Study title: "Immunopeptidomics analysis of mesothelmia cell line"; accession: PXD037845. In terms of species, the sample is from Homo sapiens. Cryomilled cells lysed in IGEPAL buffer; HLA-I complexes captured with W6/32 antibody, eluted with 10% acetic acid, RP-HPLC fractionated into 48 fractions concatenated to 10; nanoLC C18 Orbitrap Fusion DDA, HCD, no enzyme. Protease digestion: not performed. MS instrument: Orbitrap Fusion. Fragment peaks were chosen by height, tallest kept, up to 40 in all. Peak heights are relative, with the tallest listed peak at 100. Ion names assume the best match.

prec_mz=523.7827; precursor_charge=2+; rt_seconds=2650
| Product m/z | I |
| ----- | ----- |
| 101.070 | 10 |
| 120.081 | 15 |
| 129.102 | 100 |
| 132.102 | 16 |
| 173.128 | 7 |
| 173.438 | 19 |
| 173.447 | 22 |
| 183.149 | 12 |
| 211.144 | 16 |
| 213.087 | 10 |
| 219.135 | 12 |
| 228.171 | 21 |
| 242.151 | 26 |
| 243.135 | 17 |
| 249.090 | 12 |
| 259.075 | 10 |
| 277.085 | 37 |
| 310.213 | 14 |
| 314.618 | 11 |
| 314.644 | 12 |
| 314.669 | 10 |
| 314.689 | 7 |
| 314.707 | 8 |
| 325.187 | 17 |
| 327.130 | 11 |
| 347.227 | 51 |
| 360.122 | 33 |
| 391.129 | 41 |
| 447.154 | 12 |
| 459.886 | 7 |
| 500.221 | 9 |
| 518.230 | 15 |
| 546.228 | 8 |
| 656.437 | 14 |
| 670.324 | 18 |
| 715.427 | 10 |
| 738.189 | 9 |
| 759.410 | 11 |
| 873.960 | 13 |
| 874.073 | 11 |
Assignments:
132.102	y1
219.135	y2
347.227	y3
656.437	y6
277.085	b2
391.129	b3
213.087	b2-CH4SO
259.075	b2-H2O
327.130	b3-CH4SO
249.090	a2
310.213	int(PIV)
325.187	int(NPI)
Ranking: {"M(+15.99)ENPIVKSL": "confident, 99%"}
Modifications: oxidation on M1
Molecular formula: C45H79N11O15S
Calculated mass: 1045.5478 Da
Precursor error: +2.9 ppm
Bond coverage: 5 of 8
Protein: Protein PALS2 (PALS2, Q9NZW5)
Residues: 29-37
Organism: Homo sapiens
Precursor neutral mass: 1045.551 Da
Order not fixed by the main ion series: M1-E2, P4-V6